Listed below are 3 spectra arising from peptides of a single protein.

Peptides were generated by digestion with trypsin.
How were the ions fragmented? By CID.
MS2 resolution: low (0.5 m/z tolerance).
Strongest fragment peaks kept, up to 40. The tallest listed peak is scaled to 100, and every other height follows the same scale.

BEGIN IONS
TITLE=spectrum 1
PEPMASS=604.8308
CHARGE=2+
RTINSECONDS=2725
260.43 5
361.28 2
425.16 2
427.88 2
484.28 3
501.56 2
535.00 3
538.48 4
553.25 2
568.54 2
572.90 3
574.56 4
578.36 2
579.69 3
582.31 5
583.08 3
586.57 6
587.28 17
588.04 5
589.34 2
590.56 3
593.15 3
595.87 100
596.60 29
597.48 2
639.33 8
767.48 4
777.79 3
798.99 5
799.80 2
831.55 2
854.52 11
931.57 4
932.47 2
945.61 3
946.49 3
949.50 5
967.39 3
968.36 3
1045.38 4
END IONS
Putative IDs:
* QLLSQTYDIK (0.99)
Fragment assignments: y2 +IK (260.43) | y4 +YD (538.48) | y5 +T (639.33) | y6 +Q (767.48) | y7 +S (854.52) | y7^2+ (427.88) | b8-H2O (931.57) | p-H2O^2+ (595.87)

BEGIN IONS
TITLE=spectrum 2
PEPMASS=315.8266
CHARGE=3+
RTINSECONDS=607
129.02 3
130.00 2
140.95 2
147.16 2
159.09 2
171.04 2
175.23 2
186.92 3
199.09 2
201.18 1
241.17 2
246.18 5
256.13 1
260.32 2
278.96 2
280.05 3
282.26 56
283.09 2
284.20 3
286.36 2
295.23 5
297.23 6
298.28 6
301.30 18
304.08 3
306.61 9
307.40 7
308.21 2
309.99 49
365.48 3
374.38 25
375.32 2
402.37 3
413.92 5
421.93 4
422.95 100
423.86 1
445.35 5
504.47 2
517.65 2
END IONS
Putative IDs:
* TPDKEEAR (0.98)
Fragment assignments: y2 +AR (246.18) | y6^2+ (374.38) | y7^2+ +P (422.95) | y7^3+ (282.26) | a2 (171.04) | p-H2O^3+ (309.99)

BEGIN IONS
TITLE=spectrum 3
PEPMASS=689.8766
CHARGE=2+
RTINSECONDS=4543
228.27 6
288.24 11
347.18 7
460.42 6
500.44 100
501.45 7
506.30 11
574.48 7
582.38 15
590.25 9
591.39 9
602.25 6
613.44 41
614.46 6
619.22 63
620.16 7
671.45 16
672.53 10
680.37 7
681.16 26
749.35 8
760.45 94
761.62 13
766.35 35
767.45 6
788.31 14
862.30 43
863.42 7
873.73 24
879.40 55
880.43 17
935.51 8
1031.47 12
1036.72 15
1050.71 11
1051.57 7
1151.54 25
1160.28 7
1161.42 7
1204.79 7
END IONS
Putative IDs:
* NLDYIFLPDIR (0.90)
Fragment assignments: y2 +IR (288.24) | y4 +PD (500.44) | y5 +L (613.44) | y6 +F (760.45) | y7 +I (873.73) | y8 +Y (1036.72) | y9 +D (1151.54) | b2 +NL (228.27) | b4 +DY (506.30) | b5 +I (619.22) | b6 +F (766.35) | b7 +L (879.40) | b10 +PDI (1204.79) | b5-NH3 (602.25) | b6-NH3 (749.35) | p-H2O^2+ (681.16) | y4 13C (501.45) | y5 13C (614.46) | b5 13C (620.16) | y6 13C (761.62) | b6 13C (767.45) | b7 13C (880.43)

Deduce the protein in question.
Aconitate hydratase (SAMN02745229_03088, A0A1M6B4F6, Butyrivibrio fibrisolvens).

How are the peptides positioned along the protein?
TPDKEEAR (35-42), QLLSQTYDIK (181-190), NLDYIFLPDIR (705-715).

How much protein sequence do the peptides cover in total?
Of 764 residues, they cover 29 (4%).